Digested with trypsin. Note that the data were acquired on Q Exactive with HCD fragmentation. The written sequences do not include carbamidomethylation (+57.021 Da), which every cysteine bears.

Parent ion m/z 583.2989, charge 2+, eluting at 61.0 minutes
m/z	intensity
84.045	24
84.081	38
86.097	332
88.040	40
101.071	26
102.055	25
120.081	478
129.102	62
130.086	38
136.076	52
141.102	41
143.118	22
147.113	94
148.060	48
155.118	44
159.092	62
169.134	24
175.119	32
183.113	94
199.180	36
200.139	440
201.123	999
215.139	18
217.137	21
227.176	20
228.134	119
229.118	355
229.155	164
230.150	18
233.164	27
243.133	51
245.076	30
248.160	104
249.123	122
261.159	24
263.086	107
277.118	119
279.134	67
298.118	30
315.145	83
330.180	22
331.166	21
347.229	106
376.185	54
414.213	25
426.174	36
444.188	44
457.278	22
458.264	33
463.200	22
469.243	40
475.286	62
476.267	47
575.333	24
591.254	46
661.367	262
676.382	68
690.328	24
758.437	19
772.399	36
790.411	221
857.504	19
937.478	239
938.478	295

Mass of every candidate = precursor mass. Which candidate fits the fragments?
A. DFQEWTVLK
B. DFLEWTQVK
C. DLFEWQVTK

C, peptide DLFEWQVTK.

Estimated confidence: 99%
Fragment matches:
| m/z | ion |
|---|---|
| 201.123 | a2 |
| 120.081 | imm(F) |
| 229.118 | b2 |
| 86.097 | imm(L/I) |
| 661.367 | y5 |
| 937.478 | y7 |
| 790.411 | y6 |
| 249.123 | int FE-28 |
| 277.118 | int FE |
| 347.229 | y3 |
| 248.160 | y2 |
| 147.113 | y1 |
| 315.145 | int WQ |
| 129.102 | y1-18 |
| 159.092 | imm(W) |
| 475.286 | y4 |
| 376.185 | b3 |
| 591.254 | int FEWQ |
| 444.188 | int EWQ |
| 88.040 | a1 |
| 469.243 | y7^2 |
| 84.081 | imm(K-17) |
| 130.086 | y1-17 |
| 426.174 | int EWQ-18 |
| 772.399 | y6-18 |
| 458.264 | y4-17 |
| 233.164 | int LF-28 |
| 101.071 | imm(Q) |
| 414.213 | int WQV |
| 102.055 | imm(E) |
| 84.045 | imm(E-18) |
| 261.159 | int LF |
| 457.278 | y4-18 |
| 463.200 | int FEW |
| 230.150 | y2-18 |
Apparently also in the isolation window: NIFDTVGIMR/2 at m/z 583.31, with y1 175.119, b2 228.134, y4 476.267, y5 575.333, y6 676.382, y8 938.478